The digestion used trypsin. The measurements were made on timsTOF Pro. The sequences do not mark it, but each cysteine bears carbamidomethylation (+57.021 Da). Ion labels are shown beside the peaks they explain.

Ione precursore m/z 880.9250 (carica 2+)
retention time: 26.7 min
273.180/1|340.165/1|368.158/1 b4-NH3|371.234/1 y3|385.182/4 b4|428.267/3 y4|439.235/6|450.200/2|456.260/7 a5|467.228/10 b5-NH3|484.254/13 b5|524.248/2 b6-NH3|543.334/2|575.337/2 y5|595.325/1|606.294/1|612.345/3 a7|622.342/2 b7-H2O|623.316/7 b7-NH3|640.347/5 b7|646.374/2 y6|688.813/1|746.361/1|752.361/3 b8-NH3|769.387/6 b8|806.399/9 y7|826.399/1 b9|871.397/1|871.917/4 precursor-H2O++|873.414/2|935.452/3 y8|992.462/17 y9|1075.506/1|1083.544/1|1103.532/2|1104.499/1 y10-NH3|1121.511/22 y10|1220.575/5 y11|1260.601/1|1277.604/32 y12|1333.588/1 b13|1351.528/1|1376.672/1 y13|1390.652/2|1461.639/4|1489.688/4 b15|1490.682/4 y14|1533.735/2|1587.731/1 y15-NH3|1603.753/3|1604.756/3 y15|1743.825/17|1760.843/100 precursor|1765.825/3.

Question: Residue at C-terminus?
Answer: R (arginine).

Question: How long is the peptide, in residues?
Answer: Its length is 17 residues.

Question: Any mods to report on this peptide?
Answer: Nope.

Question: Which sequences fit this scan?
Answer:
#1 GVNNVGVEGECAFGVPR (confidence 0.99)

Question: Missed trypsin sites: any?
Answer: No missed sites.

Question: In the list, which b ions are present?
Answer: b4, b5, b7, b8, b9, b13 and b15.